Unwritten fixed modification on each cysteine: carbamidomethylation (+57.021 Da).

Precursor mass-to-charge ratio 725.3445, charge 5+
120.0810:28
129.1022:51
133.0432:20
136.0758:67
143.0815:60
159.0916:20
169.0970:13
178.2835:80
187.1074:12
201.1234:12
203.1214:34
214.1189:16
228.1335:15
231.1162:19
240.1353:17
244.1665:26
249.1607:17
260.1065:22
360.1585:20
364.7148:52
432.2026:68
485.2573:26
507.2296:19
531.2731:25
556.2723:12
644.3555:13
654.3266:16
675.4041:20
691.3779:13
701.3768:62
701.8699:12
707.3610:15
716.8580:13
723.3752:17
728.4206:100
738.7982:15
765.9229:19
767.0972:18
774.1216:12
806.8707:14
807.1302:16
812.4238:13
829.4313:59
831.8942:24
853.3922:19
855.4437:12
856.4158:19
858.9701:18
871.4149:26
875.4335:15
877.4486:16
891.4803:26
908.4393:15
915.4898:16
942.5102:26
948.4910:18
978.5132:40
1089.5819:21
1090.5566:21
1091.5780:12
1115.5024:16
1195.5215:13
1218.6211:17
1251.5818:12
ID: AAASVMCHTEPDDADDFVRGLICISYPLHHPK, 60%; alternatively something unlisted, 40%
Precursor neutral mass: 3621.686 Da
Peaks accounted for: y6 at 728.4206, immonium Y at 136.0758, b2 at 143.0815, y6^2 at 364.7148, y1-H2O at 129.1022, y8 at 978.5132, immonium F at 120.0810, y7 at 891.4803, y2 at 244.1665, immonium C(cam) at 133.0432, b3 at 214.1189

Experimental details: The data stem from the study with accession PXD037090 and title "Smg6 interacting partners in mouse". Source species: Mus musculus. The study asks how the NMD endonuclease SMG6 acts in male germ cells and whether it links to the chromatoid body and the piRNA pathway. Testis lysates from adult mice were immunoprecipitated with anti-SMG6, anti-SMG7 or rabbit IgG control, and the bound proteins were identified by mass spectrometry. Conditions of this sample: material: chromatoid body from testis; genotype: control (Smg6 floxed, Ngn3-Cre negative); extract: DDX4 immunoprecipitation (chromatoid body isolation). enzyme=trypsin. MS instrument: LTQ Orbitrap Elite | fragmentation: HCD.